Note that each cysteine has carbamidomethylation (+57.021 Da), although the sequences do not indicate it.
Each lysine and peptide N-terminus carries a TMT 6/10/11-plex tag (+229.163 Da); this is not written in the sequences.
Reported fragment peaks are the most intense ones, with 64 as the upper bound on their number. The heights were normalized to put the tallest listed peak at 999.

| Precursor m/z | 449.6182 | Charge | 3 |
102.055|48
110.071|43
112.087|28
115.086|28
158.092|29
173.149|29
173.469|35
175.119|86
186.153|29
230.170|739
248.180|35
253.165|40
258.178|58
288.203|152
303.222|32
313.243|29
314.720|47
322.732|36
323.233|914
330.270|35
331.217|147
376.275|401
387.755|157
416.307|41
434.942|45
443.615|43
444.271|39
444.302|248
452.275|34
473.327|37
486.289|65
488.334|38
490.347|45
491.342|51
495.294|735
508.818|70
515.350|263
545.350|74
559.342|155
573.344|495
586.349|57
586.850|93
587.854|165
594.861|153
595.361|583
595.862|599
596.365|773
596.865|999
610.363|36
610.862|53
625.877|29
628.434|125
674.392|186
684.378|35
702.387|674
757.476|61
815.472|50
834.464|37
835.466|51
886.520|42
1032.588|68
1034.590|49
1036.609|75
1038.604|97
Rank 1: TIEELRK
Confidence in the match: high, 99%
Alternative assignments: -
Modifications: only the fixed ones
Molecular formula: C54[13C]8H109N13[15N]2O17
Theoretical neutral mass: 1345.8335 Da
Precursor error: -0.5 ppm
Share of listed intensity explained: 47%
Observed mass: 1345.833 Da
Residues the ladder does not order: none
Peak annotations: 376.275 y1, 323.233 y3^2, 387.755 y4^2, 452.275 y5^2, 508.818 y6^2, 331.217 b1, 444.302 b2, 573.344 b3, 702.387 b4, 815.472 b5, 486.289 b6^2, 515.350 y2-17, 258.178 y2-17^2, 628.434 y3-17, 314.720 y3-17^2, 757.476 y4-17, 886.520 y5-17, 684.378 b4-18, 303.222 a1, 416.307 a2, 545.350 a3, 674.392 a4, 443.615 p-18^3, 102.055 imm(E), 112.087 imm(R-17), 230.170 intact tag

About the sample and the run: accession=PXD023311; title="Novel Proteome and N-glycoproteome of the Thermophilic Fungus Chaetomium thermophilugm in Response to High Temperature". The sample is from Thermochaetoides thermophila. Sample details: strain: CGMCC 3.17990; material: mycelium; medium: CCM medium; time: 3 days growth; temperature: 30, 50 and 55 °C mixed in one TMT set; fraction: 5. Protein digestion was performed with trypsin. Spectra from Q Exactive Plus, fragmentation method HCD.